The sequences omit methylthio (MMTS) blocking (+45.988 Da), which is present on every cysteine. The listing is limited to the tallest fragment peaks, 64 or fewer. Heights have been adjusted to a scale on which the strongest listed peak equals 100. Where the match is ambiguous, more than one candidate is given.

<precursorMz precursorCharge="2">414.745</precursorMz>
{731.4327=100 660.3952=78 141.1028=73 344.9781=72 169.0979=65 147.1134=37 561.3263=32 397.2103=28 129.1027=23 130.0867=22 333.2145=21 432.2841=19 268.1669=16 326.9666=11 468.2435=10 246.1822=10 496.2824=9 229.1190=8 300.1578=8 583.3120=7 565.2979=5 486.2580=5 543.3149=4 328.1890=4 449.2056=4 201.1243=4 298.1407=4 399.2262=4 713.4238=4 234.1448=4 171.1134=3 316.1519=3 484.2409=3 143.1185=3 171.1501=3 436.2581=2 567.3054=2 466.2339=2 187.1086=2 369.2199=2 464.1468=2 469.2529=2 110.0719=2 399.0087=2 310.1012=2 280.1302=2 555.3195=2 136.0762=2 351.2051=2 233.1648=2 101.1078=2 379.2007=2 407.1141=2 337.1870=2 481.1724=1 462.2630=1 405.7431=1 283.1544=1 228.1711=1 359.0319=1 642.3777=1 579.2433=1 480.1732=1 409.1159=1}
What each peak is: 147.1134 y1, 246.1822 y2, 333.2145 y3, 432.2841 y4, 561.3263 y5, 660.3952 y6, 731.4327 y7, 169.0979 b2, 268.1669 b3, 397.2103 b4, 496.2824 b5, 583.3120 b6, 129.1027 y1-H2O, 130.0867 y1-NH3, 228.1711 y2-H2O, 543.3149 y5-H2O, 713.4238 y7-H2O, 379.2007 b4-H2O, 565.2979 b6-H2O, 141.1028 a2, 555.3195 a6, 405.7431 precursor-H2O 2+, 143.1185 int(AV-CO), 171.1134 int(AV), 187.1086 int(VS), 201.1243 int(VE-CO), 229.1190 int(VE), 298.1407 int(EVS-H2O), 300.1578 int(AVE), 316.1519 int(EVS), 328.1890 int(VEV), 399.2262 int(AVEV), 101.1078 immonium K
Peptide candidates:
#1 PAVEVSVK: fairly confident, 90%
Modified residues: none
Chemical formula: C37H65N9O12
Theoretical neutral mass: 827.4753 Da
Matched intensity: 80%
Backbone bonds with an ion: 7 of 7
Stretches of unproven order: none

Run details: The sample analysed here came from Saccharomyces cerevisiae. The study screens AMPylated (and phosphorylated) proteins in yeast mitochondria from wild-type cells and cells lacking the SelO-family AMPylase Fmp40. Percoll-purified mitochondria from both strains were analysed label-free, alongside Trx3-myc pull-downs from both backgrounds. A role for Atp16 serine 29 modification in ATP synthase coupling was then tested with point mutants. Experimental condition: material: mitochondria; method: Orbitrap Exploris 480, DDA positive mode. Proteolytic enzyme: trypsin.